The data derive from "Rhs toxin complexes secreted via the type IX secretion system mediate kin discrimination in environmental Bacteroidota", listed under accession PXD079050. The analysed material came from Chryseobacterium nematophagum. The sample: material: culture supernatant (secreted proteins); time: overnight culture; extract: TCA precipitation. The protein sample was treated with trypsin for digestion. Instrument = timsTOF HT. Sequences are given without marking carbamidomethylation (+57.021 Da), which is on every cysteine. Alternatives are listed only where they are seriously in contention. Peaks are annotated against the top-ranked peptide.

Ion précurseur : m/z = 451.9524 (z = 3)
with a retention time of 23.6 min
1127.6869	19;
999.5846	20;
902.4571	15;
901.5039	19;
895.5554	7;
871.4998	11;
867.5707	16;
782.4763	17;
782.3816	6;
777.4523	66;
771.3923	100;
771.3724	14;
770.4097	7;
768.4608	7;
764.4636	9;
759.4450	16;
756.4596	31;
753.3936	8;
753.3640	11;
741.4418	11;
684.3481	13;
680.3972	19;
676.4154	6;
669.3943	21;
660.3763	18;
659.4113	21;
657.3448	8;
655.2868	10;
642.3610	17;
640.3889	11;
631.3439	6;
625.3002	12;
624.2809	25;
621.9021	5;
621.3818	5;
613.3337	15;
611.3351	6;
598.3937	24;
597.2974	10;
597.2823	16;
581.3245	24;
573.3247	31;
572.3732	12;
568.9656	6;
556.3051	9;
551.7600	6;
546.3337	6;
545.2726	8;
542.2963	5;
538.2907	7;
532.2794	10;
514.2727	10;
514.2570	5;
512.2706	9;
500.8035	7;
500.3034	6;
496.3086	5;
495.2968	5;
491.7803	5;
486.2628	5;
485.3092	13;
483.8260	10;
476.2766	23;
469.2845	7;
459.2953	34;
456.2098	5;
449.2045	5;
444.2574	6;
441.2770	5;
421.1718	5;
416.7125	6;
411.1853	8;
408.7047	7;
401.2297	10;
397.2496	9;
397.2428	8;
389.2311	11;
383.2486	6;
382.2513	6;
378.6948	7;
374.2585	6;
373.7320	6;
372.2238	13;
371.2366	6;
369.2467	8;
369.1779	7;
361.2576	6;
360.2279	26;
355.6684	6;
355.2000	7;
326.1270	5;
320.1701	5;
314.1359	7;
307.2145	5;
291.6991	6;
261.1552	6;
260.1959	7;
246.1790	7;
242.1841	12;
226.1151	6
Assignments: 459.2953 = y4, 756.4596 = y7, 360.2279 = y3, 598.3937 = b5, 659.4113 = y6, 999.5846 = y9, 1127.6869 = y10, 782.4763 = b7, 867.5707 = a8, 372.2238 = internal-KKD, 485.3092 = internal-LKKD, 242.1841 = b4^2, 572.3732 = y5, 871.4998 = y8, 764.4636 = b7-H2O, 397.2428 = internal-PSLV, 895.5554 = b8, 500.8035 = y9^2 13C, 500.3034 = y9^2, 261.1552 = y2, 491.7803 = y9-NH3^2
Leading candidate: ILKKDPSLVVNK
Assignment confidence: 99%
Not ruled out: n/a
Modifications: none
Formula: C62H112N16O17
Intensity explained: 26%
Backbone bonds with an ion: 9 of 11
Precursor neutral mass: 1352.835 Da